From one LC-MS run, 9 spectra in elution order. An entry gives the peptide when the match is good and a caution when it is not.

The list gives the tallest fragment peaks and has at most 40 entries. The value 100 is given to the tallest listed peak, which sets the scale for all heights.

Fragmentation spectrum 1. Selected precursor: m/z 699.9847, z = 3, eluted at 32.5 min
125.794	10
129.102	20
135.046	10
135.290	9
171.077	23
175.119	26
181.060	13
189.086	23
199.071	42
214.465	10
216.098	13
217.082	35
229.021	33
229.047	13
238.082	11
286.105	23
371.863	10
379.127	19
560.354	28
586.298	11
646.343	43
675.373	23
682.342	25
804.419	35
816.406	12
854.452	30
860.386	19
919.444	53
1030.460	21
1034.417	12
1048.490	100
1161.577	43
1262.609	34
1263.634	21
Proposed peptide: ESSESTNTTIEDEDTK[Carbamidomethyl]VR
ID confidence: 70%
Precursor neutral mass: 2096.932 Da
Explained peaks: y1 (175.119), y4 (560.354), y5 (675.373), y6 (804.419), y7 (919.444), y8 (1048.490), y9 (1161.577), y10 (1262.609), y11++ (682.342), b2 (217.082), y8-H2O (1030.460), b2-H2O (199.071), b3-H2O (286.105), a2 (189.086), int(TN) (216.098)

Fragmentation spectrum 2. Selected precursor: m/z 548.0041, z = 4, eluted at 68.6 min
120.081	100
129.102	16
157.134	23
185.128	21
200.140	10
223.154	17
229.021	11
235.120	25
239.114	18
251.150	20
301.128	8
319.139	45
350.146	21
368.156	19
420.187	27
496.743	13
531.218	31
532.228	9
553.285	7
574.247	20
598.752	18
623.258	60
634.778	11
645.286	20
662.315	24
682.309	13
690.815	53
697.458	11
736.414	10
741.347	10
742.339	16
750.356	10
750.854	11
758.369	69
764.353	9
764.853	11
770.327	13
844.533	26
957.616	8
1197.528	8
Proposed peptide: LATDKNDPHLC[Carbamidomethyl]DFIETHY
ID confidence: 90%
Mods: carbamidomethylation on C11 | Explained intensity: 75% | Backbone bonds with an ion: 8 of 17 | Precursor neutral mass: 2187.987 Da | Stretches of unproven order: L1-A2, T3-D7, P8-H9, C11-D12, I14-E15, H17-Y18
Explained peaks: y2 (319.139), y3 (420.187), y5 (662.315), y9 (1197.528), b2 (185.128), b7 (758.369), b9++ (496.743), b10++ (553.285), b12++ (690.815), b13++ (764.353), y2-H2O (301.128), y4-H2O (531.218), b7-NH3 (741.347), a2 (157.134), int(HL-CO) (223.154), int(PH) (235.120), int(TH) (239.114), int(HL) (251.150), int(DPH) (350.146), int(ETH) (368.156), int(PHLC[Carbamidomethyl]D) (623.258), int(PHLC[Carbamidomethyl]DF) (770.327), F immonium (120.081), b13++ iso1 (764.853)

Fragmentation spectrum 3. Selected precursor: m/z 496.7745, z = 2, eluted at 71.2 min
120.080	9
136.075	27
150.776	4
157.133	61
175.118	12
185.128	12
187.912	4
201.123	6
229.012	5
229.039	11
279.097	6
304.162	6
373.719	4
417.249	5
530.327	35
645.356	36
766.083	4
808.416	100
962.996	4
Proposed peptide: AIYDLIER
ID confidence: 99%
Mods: none | Explained intensity: 86% | Backbone bonds with an ion: 6 of 7 | Precursor neutral mass: 991.534 Da | Stretches of unproven order: A1-I2
Explained peaks: y1 (175.118), y2 (304.162), y3 (417.249), y4 (530.327), y5 (645.356), y6 (808.416), b2 (185.128), a2 (157.133), int(YD) (279.097), Y immonium (136.075)

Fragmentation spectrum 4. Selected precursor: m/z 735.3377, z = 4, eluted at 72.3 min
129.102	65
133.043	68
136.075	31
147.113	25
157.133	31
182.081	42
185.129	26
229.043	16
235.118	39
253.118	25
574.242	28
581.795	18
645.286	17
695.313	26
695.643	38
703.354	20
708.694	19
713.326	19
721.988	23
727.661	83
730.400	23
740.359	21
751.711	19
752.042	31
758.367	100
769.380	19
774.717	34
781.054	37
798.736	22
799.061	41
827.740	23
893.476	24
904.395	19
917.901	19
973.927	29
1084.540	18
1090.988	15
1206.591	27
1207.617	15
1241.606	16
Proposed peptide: LATDKNDPHLC[Carbamidomethyl]DFIETHYLNEQVK and a calcium ion in place of two protons (+37.947 Da), position not fixed by the fragments
ID confidence: 40%
Precursor neutral mass: 2937.322 Da
Explained peaks: y1 (147.113), y6 (730.400), y7 (893.476), y15++ (973.927), y16+++ (695.313), y17++ (1090.988), y17+++ (727.661), b2 (185.129), b7 (758.367), b15++ (904.395), y1-H2O (129.102), b7-H2O (740.359), a2 (157.133), C(cam) immonium (133.043), Y immonium (136.075), y16+++ iso1 (695.643)

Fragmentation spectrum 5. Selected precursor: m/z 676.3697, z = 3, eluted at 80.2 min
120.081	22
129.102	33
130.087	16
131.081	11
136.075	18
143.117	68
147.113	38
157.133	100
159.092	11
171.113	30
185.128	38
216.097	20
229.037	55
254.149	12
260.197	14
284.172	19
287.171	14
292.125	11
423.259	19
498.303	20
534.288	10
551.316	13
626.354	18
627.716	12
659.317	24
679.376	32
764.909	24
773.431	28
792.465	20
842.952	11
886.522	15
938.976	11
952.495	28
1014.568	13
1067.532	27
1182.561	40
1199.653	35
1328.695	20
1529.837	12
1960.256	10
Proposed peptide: AISAGVSLEGQQLFQTIHK
ID confidence: 99%
Mods: none | Explained intensity: 48% | Backbone bonds with an ion: 11 of 18 | Precursor neutral mass: 2026.087 Da | Stretches of unproven order: A1-I2, S3-A4, G5-V6, S7-L8, G10-Q11, F14-Q15, T16-I17
Explained peaks: y1 (147.113), y2 (284.172), y4 (498.303), y6 (773.431), y7 (886.522), y8 (1014.568), y10 (1199.653), y11 (1328.695), y13++ (764.909), y15++ (842.952), b2 (185.128), y1-H2O (129.102), y1-NH3 (130.087), b3-H2O (254.149), a2 (157.133), int(SAG) (216.097), F immonium (120.081)

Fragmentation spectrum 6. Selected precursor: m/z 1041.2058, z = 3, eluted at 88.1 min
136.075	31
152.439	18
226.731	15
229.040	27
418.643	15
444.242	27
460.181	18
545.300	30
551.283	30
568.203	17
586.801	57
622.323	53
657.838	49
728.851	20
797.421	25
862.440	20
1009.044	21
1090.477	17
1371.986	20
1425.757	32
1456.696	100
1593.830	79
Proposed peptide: SPPGPLEPSPAAAAAAAAPAPTPAASAAAAAATAGAR with an M+1 precursor
ID confidence: 55%
Precursor neutral mass: 3120.596 Da (M+1 peak)
Explained peaks: y17 (1425.757), y19 (1593.830), y19++ (797.421), b9 (862.440)

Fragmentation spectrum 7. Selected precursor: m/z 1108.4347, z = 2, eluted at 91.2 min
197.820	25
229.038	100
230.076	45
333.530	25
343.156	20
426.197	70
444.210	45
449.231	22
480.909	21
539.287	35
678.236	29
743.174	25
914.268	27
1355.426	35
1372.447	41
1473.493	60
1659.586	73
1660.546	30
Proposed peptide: DNLTLWTSDQQDDDGGEGNN, carrying a sodium ion in place of a proton (+21.982 Da) at an undetermined site
ID confidence: 40%
Precursor neutral mass: 2214.855 Da
Explained peaks: y9 (914.268), y13 (1372.447), y14 (1473.493), y15 (1659.586), b2 (230.076), b3 (343.156), b4 (444.210), y13-NH3 (1355.426), b4-H2O (426.197), b5-H2O (539.287)

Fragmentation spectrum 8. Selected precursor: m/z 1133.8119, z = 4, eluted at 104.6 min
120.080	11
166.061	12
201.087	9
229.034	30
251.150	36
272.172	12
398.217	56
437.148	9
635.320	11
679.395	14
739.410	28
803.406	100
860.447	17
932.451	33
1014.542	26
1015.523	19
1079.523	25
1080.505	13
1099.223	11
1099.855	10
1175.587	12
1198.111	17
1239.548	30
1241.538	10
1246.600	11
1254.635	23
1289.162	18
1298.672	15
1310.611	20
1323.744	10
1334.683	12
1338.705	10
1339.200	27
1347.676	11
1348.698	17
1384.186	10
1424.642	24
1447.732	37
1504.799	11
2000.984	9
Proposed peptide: IHFPLATYAPVISAEK[Formyl]AYHEQLSVAEITNAC[Carbamidomethyl]FEPANQM[Oxidation]VK
ID confidence: 30%
Other contenders: IHFPLATYAPVIS[Formyl]AEKAYHEQLSVAEITNAC[Carbamidomethyl]FEPANQM[Oxidation]VK [5%]
Localization is not certain.
Precursor neutral mass: 4531.218 Da
Explained peaks under the best match: y5 (635.320), y7 (803.406), y8 (932.451), y9 (1079.523), y10 (1239.548), y11 (1310.611), y12 (1424.642), b2 (251.150), b3 (398.217), b6 (679.395), b9 (1014.542), b12 (1323.744), b21++ (1198.111), b22++ (1254.635), b24++ (1347.676), b26++ (1447.732), y7-CH4SO (739.410), y9-CH4SO (1015.523), b23-H2O++ (1289.162), b24-H2O++ (1338.705), b24-NH3++ (1339.200), int(AE) (201.087), int(C[Carbamidomethyl]FE) (437.148), F immonium (120.080)

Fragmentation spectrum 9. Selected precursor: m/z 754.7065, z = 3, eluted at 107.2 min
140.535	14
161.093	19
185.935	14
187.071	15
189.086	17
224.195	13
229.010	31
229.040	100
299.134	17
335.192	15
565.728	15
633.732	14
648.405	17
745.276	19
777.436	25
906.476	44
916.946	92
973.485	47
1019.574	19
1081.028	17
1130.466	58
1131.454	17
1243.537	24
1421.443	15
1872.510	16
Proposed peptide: TSQIGESFEEILEETVISTK with a sodium ion in place of a proton (+21.982 Da) (unlocalised)
ID confidence: 90%
Precursor neutral mass: 2261.098 Da
Explained peaks: y3 (335.192), y6 (648.405), y7 (777.436), y8 (906.476), y9 (1019.574), y16++ (916.946), y17++ (973.485), y19++ (1081.028), b2 (189.086), b10 (1130.466), b11 (1243.537), b3-H2O (299.134), a2 (161.093)

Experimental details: Derived from Homo sapiens. Recorded for this sample: material: frontal cortex; clinical group: Alzheimer's disease. For digestion, trypsin was used. Spectra were recorded on Orbitrap Eclipse using HCD fragmentation.